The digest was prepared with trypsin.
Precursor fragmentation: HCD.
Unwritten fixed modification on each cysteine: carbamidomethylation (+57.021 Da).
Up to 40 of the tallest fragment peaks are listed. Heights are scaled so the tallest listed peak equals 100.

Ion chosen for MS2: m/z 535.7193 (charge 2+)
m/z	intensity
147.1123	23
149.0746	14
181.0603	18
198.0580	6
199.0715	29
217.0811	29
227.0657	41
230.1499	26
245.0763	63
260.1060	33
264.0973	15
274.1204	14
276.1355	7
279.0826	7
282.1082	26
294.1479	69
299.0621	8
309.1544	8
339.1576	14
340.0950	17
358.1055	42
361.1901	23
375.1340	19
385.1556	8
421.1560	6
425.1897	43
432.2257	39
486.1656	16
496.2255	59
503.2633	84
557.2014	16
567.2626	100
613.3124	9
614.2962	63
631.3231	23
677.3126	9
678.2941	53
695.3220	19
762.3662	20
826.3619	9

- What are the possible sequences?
  EDMQAAMM(+15.99)K
P(correct): 95%
Competing matches: none close

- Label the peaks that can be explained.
  567.2626 y(5); 503.2633 y(5)-CH4SO; 294.1479 y(2); 245.0763 b(2); 496.2255 y(4); 678.2941 y(6)-NH3; 425.1897 y(3); 358.1055 b(3)-H2O; 227.0657 b(2)-H2O; 432.2257 y(4)-CH4SO; 260.1060 internal MQ; 217.0811 a(2); 230.1499 y(2)-CH4SO; 361.1901 y(3)-CH4SO; 147.1123 y(1); 631.3231 y(6)-CH4SO; 762.3662 y(7)-CH4SO; 375.1340 internal DMQ; 695.3220 y(6); 486.1656 b(4)-H2O; 557.2014 b(5)-H2O; 274.1204 internal AAM; 826.3619 y(7); 279.0826 internal MM(+15.99); 276.1355 y(2)-H2O; 421.1560 internal AAMM(+15.99)

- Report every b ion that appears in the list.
  b2.

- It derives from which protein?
  Peptidyl-prolyl cis-trans isomerase (AZI85_14125, A0A150WV93, Bdellovibrio bacteriovorus), residues 74 to 82; the same sequence is also encoded elsewhere (other genes: 2).

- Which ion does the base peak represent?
  The ion observed at m/z 567.2626 is y(5). It represents the last 5 residues (AAMMK), charge 1+.